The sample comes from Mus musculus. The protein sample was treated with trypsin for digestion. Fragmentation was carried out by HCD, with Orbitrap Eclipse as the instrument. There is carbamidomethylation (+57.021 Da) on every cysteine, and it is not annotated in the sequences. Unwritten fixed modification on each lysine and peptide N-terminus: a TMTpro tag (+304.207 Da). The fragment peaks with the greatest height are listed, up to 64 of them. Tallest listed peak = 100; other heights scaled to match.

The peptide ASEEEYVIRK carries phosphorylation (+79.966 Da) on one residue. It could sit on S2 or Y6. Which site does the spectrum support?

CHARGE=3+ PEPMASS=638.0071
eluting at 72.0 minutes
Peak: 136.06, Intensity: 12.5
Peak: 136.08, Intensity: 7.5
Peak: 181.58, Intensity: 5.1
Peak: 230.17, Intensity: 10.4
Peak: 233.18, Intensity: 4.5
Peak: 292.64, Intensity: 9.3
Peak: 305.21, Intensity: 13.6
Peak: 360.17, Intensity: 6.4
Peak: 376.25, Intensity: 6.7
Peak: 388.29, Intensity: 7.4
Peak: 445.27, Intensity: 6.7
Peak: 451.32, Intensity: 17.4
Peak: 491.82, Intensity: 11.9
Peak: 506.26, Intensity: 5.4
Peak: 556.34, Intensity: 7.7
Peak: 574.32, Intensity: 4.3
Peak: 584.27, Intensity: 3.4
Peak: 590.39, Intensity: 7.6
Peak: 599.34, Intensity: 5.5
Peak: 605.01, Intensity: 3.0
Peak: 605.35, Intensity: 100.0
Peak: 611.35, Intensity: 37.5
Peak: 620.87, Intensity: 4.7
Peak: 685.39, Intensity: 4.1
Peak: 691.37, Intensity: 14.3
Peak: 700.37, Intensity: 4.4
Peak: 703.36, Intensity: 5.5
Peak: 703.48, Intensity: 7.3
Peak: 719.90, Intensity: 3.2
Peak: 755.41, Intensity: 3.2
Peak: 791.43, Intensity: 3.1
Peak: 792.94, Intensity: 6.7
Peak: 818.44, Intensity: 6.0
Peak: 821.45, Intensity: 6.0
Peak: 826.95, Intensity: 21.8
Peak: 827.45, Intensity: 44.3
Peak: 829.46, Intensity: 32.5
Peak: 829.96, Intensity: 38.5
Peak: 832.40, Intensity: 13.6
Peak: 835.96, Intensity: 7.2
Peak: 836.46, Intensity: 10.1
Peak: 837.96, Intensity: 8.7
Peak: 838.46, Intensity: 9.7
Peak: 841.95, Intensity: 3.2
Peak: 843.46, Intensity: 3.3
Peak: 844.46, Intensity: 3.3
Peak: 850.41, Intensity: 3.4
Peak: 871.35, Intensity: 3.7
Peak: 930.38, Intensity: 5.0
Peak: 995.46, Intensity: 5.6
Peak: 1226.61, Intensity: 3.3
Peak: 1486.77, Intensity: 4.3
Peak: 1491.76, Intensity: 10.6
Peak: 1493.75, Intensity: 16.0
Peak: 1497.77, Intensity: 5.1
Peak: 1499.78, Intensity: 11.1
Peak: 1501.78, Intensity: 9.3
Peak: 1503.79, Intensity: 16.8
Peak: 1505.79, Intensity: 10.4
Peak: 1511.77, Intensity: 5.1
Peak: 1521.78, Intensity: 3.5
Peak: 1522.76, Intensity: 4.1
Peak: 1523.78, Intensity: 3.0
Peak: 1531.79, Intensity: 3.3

y5(2+) at 491.82, y6(2+) at 556.34 and b5 at 930.38 can be explained by S2 but not by Y6. Assigned site S2: AS[+79.9663]EEEYVIRK.

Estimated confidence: 99%
Assigned peaks:
ion	m/z
Y immonium	136.08
intact tag	305.21
b1	376.25
b2-H3PO4	445.27
y1	451.32
y5(2+)	491.82
y6(2+)	556.34
b3-H3PO4	574.32
y2-NH3	590.39
p-H3PO4(3+)	605.35
y7(2+)	620.87
y8(2+)	685.39
b4-H3PO4	703.36
y3-NH3	703.48
y9-H3PO4(2+)	719.90
b5-H3PO4	832.40
b5	930.38
b6-H3PO4	995.46